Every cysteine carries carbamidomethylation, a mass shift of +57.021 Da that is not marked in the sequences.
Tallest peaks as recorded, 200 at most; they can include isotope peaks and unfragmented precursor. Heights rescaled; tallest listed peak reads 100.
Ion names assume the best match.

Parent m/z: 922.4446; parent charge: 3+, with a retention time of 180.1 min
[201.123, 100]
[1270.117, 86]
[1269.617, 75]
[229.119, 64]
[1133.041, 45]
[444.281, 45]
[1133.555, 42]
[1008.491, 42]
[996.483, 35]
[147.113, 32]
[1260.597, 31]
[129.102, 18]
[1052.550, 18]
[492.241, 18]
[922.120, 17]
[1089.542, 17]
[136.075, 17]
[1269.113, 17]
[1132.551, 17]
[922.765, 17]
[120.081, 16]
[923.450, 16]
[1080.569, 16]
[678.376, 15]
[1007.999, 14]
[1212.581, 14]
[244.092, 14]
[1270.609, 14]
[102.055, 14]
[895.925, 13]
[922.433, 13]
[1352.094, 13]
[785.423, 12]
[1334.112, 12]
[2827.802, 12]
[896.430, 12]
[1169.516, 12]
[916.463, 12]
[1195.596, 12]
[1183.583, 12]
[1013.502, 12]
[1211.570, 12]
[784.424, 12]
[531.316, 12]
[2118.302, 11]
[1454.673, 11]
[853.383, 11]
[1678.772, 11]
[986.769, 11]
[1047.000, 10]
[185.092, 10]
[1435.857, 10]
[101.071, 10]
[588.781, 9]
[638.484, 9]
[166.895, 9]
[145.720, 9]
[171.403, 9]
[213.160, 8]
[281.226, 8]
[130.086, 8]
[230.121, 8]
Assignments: 147.113 y1, 444.281 y4, 531.316 y5, 678.376 y6, 1080.569 y10, 1195.596 y11, 895.925 y16++, 1132.551 y21++, 1211.570 y23++, 1269.113 y24++, 229.119 b2, 129.102 y1-H2O, 130.086 y1-NH3, 1260.597 y24-NH3++, 201.123 a2, 922.433 parent+++, 185.092 internal SP, 213.160 internal VL, 102.055 imm E, 120.081 imm F, 230.121 b2 iso1, 896.430 y16++ iso1, 922.765 parent+++ iso1
Suggested sequence: VEDGTSSVTVLSHEEDAMSLFSPSIK (90%)
PTMs: none | Theoretical neutral mass: 2764.3113 Da | Precursor mass error: +0.2 ppm | Bond coverage: 10 of 25 | Organism: Homo sapiens | Precursor neutral mass: 2764.312 Da

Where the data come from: The sample was obtained from Homo sapiens. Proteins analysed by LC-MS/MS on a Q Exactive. Proteolysis was carried out with trypsin. For these spectra the fragmentation method was HCD.